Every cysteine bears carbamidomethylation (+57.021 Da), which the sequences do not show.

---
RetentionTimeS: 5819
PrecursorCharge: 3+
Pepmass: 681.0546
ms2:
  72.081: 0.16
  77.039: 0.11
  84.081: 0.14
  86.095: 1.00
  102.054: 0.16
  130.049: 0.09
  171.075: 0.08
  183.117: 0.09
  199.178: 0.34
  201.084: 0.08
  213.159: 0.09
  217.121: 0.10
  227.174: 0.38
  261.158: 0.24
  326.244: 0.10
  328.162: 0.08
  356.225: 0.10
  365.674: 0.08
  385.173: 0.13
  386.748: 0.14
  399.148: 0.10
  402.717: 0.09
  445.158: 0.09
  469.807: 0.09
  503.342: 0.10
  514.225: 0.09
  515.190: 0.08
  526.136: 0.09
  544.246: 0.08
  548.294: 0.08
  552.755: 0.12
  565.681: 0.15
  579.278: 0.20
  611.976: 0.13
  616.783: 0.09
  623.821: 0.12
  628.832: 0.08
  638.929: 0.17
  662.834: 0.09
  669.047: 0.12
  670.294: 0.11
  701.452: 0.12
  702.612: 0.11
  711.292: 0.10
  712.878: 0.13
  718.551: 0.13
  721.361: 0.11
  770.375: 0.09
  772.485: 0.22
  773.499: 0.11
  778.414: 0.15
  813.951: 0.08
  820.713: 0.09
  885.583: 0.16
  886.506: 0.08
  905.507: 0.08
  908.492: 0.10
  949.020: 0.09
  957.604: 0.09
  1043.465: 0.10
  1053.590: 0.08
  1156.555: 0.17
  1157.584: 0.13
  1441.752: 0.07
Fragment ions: 261.158 [y2], 701.452 [y6], 772.485 [y7], 386.748 [y7^2], 885.583 [y8], 227.174 [b2], 326.244 [b3], 1156.555 [b11], 1441.752 [b14], 356.225 [y3-H2O], 469.807 [y9-H2O^2], 199.178 [a2], 72.081 [immonium V], 84.081 [immonium K-NH3], 86.095 [immonium L/I], 102.054 [immonium E]
Candidate: LIVAEDVESEALATLIINK
Estimated probability: 0.85
Chemical formula: C91H157N21O31
Theoretical neutral mass: 2040.1354 Da
Precursor error: +3.2 ppm
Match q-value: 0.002
Source protein: Chaperonin CPN60-2 (L484_015157, W9SB24)
Observed mass: 2040.142 Da
Peptide ends: one end was not made by the enzyme
Order taken from the database: A4-A11, N18-K19

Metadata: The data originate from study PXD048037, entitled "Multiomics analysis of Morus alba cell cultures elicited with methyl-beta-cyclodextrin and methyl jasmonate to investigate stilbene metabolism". The biological source of the sample is Morus alba. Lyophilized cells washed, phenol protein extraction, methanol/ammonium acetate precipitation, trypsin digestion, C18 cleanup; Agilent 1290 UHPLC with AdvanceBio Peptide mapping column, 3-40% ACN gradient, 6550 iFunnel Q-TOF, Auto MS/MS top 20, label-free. Sample conditions: material: suspension culture cells; extract: total protein, phenol extraction, tryptic digest; time: 72 h. Protein cleavage by trypsin. The measurements used 6550 iFunnel Q-TOF LC/MS as the mass spectrometer and CID for fragmentation.